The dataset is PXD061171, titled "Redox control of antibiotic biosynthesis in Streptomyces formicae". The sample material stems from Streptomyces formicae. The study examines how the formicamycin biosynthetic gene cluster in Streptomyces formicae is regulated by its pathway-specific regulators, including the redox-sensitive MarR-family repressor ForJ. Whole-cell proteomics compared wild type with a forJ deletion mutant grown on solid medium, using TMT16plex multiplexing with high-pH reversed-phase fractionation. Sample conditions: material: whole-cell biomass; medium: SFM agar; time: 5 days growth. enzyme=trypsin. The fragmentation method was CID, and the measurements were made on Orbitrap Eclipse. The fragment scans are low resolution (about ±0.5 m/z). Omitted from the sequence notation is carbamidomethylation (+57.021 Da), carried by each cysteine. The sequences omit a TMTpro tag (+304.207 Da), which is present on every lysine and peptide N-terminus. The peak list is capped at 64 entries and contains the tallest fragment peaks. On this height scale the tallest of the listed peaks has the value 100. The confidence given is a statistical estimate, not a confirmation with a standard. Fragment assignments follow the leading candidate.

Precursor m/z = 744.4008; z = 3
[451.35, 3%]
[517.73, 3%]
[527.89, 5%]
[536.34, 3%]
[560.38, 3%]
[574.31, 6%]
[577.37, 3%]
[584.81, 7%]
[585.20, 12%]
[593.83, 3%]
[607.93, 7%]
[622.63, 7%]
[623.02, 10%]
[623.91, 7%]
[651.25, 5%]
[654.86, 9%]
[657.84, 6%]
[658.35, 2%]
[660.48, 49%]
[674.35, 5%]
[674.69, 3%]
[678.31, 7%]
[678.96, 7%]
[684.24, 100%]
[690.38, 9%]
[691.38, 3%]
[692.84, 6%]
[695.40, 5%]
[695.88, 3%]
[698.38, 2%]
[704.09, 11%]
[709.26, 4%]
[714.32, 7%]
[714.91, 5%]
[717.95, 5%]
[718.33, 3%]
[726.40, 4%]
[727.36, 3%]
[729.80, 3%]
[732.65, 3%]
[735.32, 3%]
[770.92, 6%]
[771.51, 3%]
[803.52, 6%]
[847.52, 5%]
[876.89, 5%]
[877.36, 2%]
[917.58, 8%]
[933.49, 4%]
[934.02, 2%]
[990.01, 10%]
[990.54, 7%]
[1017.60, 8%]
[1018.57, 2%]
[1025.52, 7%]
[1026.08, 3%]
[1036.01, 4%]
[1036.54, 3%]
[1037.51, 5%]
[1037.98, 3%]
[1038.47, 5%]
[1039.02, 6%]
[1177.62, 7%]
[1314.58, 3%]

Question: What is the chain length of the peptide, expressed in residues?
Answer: The peptide has 17 residues.

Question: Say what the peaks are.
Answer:
847.52 → y7
1017.60 → y9 +GI
1177.62 → y10 +C
1314.58 → y11 +H
657.84 → y11++
714.91 → y12++ +N
577.37 → b3 +GNT
690.38 → b4 +L
803.52 → b5 +L
917.58 → b6 +N
607.93 → b8++ +HC
692.84 → b10++ +GI
585.20 → b13+++ +RPD
933.49 → b14++ +L
623.02 → b14+++
990.01 → b15++ +L
660.48 → b15+++
684.24 → b16+++ +A
1018.57 → y9 iso1

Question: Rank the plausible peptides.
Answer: GNTLLNHCGIRPDLLAY
Assignment confidence: very high
Also possible: nothing close

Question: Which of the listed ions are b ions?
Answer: b3, b4, b5, b6, b8, b10, b13, b14, b15 and b16.